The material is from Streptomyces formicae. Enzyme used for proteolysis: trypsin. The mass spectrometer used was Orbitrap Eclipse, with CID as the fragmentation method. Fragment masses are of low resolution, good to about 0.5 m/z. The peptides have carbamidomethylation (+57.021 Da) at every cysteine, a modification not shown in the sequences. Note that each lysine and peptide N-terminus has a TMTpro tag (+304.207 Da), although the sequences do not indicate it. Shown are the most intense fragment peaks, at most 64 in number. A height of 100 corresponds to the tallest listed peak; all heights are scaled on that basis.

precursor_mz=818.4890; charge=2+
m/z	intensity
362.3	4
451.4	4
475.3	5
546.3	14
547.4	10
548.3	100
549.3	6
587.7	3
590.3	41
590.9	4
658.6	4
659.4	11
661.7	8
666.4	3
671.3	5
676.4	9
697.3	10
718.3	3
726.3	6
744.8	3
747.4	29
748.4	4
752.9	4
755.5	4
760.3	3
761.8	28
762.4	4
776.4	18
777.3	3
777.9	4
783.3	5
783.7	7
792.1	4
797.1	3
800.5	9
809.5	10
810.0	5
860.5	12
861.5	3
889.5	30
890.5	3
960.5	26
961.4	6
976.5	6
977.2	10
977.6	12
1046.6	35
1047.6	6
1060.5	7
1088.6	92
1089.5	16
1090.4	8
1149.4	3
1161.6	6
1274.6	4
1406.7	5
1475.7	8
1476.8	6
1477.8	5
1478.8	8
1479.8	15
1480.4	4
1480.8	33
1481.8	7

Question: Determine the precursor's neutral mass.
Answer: 1634.963 Da. Working: subtract the proton mass 1.00728 from the m/z, then multiply by 2.

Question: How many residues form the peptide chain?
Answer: A total of 9 residues.

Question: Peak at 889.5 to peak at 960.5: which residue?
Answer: Taking the difference yields 71.0, in agreement with alanine (A), residue mass 71.0.

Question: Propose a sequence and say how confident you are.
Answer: GIDWIAQPK
Est. probability: 99%

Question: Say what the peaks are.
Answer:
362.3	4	b1
451.4	4	y1
475.3	5	b2
546.3	14	?
547.4	10	?
548.3	100	y2
549.3	6	y2 isotope
587.7	3	?
590.3	41	b3
590.9	4	?
658.6	4	?
659.4	11	y3-NH3
661.7	8	?
666.4	3	?
671.3	5	?
676.4	9	y3
697.3	10	?
718.3	3	?
726.3	6	?
744.8	3	?
747.4	29	y4
748.4	4	?
752.9	4	?
755.5	4	?
760.3	3	?
761.8	28	?
762.4	4	?
776.4	18	b4
777.3	3	b4 isotope
777.9	4	?
783.3	5	?
783.7	7	?
792.1	4	?
797.1	3	?
800.5	9	?
809.5	10	prec-H2O^2
810.0	5	?
860.5	12	y5
861.5	3	?
889.5	30	b5
890.5	3	b5 isotope
960.5	26	b6
961.4	6	b6 isotope
976.5	6	?
977.2	10	?
977.6	12	?
1046.6	35	y6
1047.6	6	y6 isotope
1060.5	7	?
1088.6	92	b7
1089.5	16	b7 isotope
1090.4	8	?
1149.4	3	?
1161.6	6	y7
1274.6	4	y8
1406.7	5	?
1475.7	8	?
1476.8	6	?
1477.8	5	?
1478.8	8	?
1479.8	15	?
1480.4	4	?
1480.8	33	?
1481.8	7	?